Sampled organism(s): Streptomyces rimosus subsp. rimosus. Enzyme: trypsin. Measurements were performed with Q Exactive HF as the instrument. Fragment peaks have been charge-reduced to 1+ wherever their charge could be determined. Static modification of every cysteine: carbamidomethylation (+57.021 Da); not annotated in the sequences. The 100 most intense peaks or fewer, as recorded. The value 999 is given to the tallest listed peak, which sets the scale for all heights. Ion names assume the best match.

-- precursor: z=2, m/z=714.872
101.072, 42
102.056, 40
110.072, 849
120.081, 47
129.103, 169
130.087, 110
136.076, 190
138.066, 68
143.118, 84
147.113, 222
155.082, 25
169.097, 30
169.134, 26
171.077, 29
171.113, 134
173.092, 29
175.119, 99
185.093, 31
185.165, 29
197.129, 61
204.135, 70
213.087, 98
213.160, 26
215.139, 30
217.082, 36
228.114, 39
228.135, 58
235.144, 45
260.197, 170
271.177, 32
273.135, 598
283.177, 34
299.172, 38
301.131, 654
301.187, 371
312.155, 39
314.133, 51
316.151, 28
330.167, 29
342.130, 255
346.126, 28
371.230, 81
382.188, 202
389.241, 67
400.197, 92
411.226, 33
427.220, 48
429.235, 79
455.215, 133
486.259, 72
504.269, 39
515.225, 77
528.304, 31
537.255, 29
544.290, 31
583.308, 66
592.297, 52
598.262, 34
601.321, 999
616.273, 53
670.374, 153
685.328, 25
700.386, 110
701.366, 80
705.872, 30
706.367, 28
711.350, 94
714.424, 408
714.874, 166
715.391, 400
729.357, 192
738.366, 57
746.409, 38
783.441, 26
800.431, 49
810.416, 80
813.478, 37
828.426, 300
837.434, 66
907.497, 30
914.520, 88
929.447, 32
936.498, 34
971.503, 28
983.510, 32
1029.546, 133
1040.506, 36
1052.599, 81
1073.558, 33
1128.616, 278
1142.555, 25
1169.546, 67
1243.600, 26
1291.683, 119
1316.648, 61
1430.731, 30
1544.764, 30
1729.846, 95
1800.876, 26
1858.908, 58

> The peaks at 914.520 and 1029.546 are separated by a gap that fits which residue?
The match is aspartate (D): gap 115.026, residue mass 115.027.

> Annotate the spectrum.
102.06: Imm-E, 110.07: Imm-H, 129.10: y1-H2O, 130.09: y1-NH3, 136.08: Imm-Y, 147.11: y1, 169.13: int(VP-CO), 185.09: int(PD-CO), 185.17: int(LV-CO), 197.13: int(VP), 213.09: int(PD), 213.16: int(LV), 215.14: int(TL), 217.08: int(DT), 260.20: y2, 273.14: a2, 301.13: b2, 312.16: int(VPD), 316.15: int(VDT), 330.17: int(DTL), 342.13: int(PDE), 371.23: y3-H2O, 382.19: b3-H2O, 389.24: y3, 400.20: b3, 429.24: int(VDTL), 455.22: int(PDEL), 486.26: y4-H2O, 504.27: y4, 515.23: b4, 583.31: y5-H2O, 598.26: b5-H2O, 601.32: y5, 616.27: b5, 700.39: y6, 701.37: a6, 705.87: precursor-H2O^2, 711.35: b6-H2O, 714.87: precursor^2, 729.36: b6, 800.43: a7, 810.42: b7-H2O, 813.48: y7, 828.43: b7, 914.52: y8, 1029.55: y9, 1040.51: b9, 1128.62: y10, 1169.55: b10, 1291.68: y11

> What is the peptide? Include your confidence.
HYVDTLVPDELK 0.99

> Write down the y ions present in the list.
y1, y2, y3, y4, y5, y6, y7, y8, y9, y10 and y11.